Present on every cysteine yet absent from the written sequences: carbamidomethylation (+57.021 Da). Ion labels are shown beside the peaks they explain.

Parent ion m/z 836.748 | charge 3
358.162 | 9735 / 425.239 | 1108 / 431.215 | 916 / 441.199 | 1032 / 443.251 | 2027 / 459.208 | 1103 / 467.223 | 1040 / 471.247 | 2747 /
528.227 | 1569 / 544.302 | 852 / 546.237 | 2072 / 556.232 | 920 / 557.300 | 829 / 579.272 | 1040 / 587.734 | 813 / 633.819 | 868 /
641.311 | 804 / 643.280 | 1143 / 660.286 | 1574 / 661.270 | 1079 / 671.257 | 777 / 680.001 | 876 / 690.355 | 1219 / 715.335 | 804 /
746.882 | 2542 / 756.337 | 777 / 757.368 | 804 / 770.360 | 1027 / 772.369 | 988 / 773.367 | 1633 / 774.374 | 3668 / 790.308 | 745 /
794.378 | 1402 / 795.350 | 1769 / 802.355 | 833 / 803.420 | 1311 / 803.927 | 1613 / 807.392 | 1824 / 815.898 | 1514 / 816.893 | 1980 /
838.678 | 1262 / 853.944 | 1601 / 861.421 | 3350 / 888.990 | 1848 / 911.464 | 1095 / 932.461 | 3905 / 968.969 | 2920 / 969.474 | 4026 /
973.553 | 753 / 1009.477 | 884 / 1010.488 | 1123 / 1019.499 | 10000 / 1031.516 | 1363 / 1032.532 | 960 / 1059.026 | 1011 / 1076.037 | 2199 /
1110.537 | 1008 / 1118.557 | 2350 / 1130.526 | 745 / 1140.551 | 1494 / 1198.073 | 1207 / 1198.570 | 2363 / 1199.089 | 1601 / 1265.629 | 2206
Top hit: unidentified

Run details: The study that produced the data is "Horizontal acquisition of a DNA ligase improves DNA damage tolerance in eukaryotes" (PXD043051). Origin (species): Adineta vaga. Sample conditions: material: whole animal soluble protein extract. The digesting enzyme was trypsin. The instrument used was timsTOF Pro.